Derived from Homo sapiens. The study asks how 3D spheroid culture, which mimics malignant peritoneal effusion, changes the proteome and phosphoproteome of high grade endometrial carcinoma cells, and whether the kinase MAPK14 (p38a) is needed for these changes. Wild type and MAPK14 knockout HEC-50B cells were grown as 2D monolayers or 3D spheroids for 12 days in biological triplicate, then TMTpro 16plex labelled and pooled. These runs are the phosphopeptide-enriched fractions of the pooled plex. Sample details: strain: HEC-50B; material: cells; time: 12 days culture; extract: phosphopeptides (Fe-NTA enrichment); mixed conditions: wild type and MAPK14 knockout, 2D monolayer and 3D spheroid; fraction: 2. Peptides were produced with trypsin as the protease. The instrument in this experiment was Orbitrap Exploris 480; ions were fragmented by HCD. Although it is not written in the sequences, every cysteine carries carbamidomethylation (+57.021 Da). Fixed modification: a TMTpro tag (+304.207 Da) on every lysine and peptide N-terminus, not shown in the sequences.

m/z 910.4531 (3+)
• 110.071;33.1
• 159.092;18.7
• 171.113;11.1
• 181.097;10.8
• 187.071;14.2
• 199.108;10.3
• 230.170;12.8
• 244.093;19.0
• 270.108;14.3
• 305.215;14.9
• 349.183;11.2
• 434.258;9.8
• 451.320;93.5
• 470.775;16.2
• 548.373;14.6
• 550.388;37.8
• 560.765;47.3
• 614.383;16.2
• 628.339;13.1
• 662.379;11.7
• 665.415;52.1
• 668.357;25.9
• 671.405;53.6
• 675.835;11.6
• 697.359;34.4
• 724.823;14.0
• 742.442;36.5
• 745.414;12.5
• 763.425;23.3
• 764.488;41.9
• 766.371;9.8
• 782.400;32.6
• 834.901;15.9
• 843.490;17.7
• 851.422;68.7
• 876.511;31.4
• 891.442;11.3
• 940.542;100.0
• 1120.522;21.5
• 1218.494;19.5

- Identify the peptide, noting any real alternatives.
  SFENS[+79.9663]PGDLGNSSLPTAGYK, probability 99%

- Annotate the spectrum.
  940.542 y(6), 451.320 y(1), 851.422 b(5)-H3PO4, 671.405 y(3), 742.442 y(4), 782.400 b(4), 668.357 b(3), 1120.522 b(8)-H3PO4, 1218.494 b(8), 244.093 EN internal, 843.490 y(5), 614.383 y(2), 470.775 y(6)(2+), 305.215 whole tag, 270.108 PGD internal, 171.113 LG internal, 181.097 PT-H2O internal, 199.108 PT internal

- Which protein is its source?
  Protein AF-10 (MLLT10, P55197), residues 432 to 451.

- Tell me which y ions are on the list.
  y1, y2, y3, y4, y5 and y6.